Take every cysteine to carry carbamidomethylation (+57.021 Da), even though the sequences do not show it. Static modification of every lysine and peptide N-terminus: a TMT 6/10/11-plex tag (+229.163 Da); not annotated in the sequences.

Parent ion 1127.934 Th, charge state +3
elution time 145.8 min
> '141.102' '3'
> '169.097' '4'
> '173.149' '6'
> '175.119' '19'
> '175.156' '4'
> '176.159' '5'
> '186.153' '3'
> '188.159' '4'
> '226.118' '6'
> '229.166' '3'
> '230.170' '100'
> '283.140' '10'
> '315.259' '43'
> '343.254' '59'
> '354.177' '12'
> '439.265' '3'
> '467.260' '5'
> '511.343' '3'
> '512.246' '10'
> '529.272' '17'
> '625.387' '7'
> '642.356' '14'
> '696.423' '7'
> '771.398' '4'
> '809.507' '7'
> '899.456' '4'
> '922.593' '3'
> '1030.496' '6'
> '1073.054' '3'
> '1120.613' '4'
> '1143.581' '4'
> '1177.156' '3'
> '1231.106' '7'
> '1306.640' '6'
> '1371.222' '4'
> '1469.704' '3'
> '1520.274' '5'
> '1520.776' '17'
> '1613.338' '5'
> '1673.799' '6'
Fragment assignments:
175.12	y1
529.27	y4
642.36	y5
771.40	y6
899.46	y7
1030.50	y8
1143.58	y9
1306.64	y10
1469.70	y11
1673.80	y13
1073.05	y15²⁺
1520.27	y24²⁺
343.25	b1
511.34	b3
625.39	b4
696.42	b5
809.51	b6
922.59	b7
512.25	y4-NH3
315.26	a1
141.10	int. PA-CO
169.10	int. PA
226.12	int. PQ
283.14	int. PAN
354.18	int. PANA
467.26	int. PANAL
230.17	intact tag
1520.78	y24²⁺ M+1
Ranking:
1. LPANALLGEENKGFYYLMQELPQER: 99%
PTMs: only the fixed ones | Theoretical neutral mass: 3380.7844 Da | Explained intensity: 88% | Backbone bonds with an ion: 17 of 24 | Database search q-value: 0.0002 | Source protein: Long-chain specific acyl-CoA dehydrogenase, mitochondrial (Acadl, P51174) | Protein positions: 268-292 | Organism: Mus musculus | Precursor neutral mass: 3380.780 Da | Residues whose order the peaks leave open: P2-A3, G8-E10, N11-K12, G13-F14, P22-E24

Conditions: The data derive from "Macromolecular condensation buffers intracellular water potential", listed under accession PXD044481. The sample originates from Mus musculus. Experimental condition: material: primary lung fibroblasts; tmt channels: control, hypoosmotic, hyperosmotic, low temperature, high temperature (duplicates) mixed in one run. Protein digestion was performed with trypsin. These are HCD spectra acquired on Q Exactive.